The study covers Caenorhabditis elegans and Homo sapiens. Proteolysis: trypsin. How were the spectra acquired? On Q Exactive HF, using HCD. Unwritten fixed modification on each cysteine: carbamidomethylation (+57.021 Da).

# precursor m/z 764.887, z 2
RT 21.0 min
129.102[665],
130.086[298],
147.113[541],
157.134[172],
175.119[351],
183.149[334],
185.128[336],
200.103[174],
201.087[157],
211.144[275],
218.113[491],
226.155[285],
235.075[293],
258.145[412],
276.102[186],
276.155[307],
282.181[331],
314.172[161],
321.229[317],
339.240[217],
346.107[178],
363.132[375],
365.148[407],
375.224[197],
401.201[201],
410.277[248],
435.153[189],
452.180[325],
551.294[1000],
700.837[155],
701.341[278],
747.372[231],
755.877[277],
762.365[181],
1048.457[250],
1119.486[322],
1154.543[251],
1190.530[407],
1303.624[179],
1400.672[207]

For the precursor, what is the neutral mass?
First m/z − 1.00728, then × 2: 1527.759 Da.

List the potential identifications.
* KPLAAGNDNSGEVEK (very strong, 99%)

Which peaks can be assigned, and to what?
129.10,y1-H2O
130.09,y1-NH3
147.11,y1
157.13,int(LA-CO)
183.15,int(PL-CO)
185.13,int(LA)
200.10,int(AAG)
211.14,int(PL)
226.16,b2
258.15,y2-H2O
276.16,y2
282.18,int(PLA)
321.23,b3-H2O
339.24,b3
375.22,y3
410.28,b4
700.84,y14^2
755.88,parent-H2O^2
762.37,y7
1048.46,y10
1119.49,y11
1154.54,b12
1190.53,y12
1303.62,y13
1400.67,y14